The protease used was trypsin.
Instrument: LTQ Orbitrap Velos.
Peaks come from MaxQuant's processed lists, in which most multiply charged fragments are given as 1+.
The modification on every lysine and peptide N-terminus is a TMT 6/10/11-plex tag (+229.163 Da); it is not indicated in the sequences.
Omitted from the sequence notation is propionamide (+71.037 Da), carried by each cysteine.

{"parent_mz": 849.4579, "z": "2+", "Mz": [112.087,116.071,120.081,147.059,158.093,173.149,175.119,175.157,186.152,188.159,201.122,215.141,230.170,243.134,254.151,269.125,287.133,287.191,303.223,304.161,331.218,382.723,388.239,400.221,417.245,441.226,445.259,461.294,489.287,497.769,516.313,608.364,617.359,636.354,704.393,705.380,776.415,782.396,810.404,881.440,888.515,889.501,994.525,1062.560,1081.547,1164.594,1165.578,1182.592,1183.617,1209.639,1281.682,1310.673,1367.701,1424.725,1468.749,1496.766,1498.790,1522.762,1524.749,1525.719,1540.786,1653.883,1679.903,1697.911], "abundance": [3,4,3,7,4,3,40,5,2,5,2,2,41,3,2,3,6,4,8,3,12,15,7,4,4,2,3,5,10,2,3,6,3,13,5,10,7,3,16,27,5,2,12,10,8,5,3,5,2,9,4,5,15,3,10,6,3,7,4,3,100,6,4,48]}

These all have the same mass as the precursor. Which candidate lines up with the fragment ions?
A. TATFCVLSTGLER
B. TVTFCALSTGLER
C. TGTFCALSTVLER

C, TGTFCALSTVLER. Per candidate, the matched b and y ions number 6 for A, 6 for B and 21 for C.

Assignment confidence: firm, 99%
Peak annotations: 112.087 is immonium R-NH3; 120.081 is immonium F; 158.093 is y1-NH3; 175.119 is y1; 201.122 is internal LS; 215.141 is internal LE-CO; 230.170 is cleaved tag; 243.134 is internal LE; 287.133 is y2-NH3; 303.223 is a1; 304.161 is y2; 331.218 is b1; 388.239 is b2; 400.221 is y3-NH3; 417.245 is y3; 461.294 is a3; 489.287 is b3; 516.313 is y4; 608.364 is a4; 617.359 is y5; 636.354 is b4; 704.393 is y6; 810.404 is b5; 881.440 is b6; 888.515 is y8; 994.525 is b7; 1062.560 is y9; 1081.547 is b8; 1164.594 is b9-H2O; 1182.592 is b9; 1209.639 is y10; 1281.682 is b10; 1310.673 is y11; 1367.701 is y12; 1697.911 is p